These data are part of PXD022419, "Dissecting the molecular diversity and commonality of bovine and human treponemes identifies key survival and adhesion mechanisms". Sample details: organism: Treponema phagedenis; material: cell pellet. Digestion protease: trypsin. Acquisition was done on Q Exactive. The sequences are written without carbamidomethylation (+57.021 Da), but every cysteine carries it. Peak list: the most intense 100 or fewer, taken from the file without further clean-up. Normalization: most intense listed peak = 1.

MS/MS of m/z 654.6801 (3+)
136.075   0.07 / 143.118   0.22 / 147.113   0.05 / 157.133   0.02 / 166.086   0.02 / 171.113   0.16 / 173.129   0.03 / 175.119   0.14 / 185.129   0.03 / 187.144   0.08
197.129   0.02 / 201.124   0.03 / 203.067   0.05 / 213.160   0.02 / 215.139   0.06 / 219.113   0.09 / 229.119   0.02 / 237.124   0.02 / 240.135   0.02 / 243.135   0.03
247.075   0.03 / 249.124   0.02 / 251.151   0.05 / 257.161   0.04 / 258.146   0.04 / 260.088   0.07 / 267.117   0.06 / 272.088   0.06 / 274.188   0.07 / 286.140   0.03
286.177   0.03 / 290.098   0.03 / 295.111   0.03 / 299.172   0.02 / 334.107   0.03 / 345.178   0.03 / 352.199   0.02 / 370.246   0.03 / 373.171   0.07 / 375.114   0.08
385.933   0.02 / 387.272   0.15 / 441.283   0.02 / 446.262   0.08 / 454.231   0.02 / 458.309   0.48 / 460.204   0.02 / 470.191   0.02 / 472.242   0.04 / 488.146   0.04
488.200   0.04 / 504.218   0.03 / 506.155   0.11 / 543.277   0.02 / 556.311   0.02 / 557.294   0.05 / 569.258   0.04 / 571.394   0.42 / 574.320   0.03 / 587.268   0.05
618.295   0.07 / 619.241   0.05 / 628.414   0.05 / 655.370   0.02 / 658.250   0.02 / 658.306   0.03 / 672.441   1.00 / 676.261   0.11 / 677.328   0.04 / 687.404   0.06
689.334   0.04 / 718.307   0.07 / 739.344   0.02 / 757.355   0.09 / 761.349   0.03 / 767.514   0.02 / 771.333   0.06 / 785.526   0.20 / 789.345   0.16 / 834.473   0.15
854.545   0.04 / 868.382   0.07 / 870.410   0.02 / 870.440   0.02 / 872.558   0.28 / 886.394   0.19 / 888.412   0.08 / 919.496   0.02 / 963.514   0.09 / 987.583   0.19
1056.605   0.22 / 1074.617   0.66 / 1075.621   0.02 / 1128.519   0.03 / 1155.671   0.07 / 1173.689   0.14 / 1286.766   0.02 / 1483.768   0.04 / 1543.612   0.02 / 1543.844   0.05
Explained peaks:
y(1): 175.119
y(2): 274.188
y(3): 387.272
y(4): 458.309
y(5): 571.394
y(6): 672.441
y(7): 785.526
y(8): 872.558
y(9): 987.583
y(10): 1074.617
y(11): 1173.689
y(12): 1286.766
b(2): 171.113
b(7): 676.261
b(8): 789.345
b(9): 888.412
y(2)-NH3: 257.161
y(3)-NH3: 370.246
y(4)-NH3: 441.283
y(7)-H2O: 767.514
y(8)-H2O: 854.545
y(10)-H2O: 1056.605
y(11)-H2O: 1155.671
b(7)-H2O: 658.250
b(8)-H2O: 771.333
b(9)-H2O: 870.410
a(2): 143.118
a(8): 761.349
int. AL-CO: 157.133
int. SL-CO: 173.129
int. AL: 185.129
int. LT-CO: 187.144
int. LT-H2O: 197.129
int. SL: 201.124
int. SD: 203.067
int. LV: 213.160
int. LT: 215.139
int. SDS-H2O: 272.088
int. TIA: 286.177
int. SDS: 290.098
y(10) iso1: 1075.621
Assignment: AVM(ox)DS(fo)GALVSDSLTIALVR 0.85
Explained intensity: 67%
Bonds covered: 13 of 18
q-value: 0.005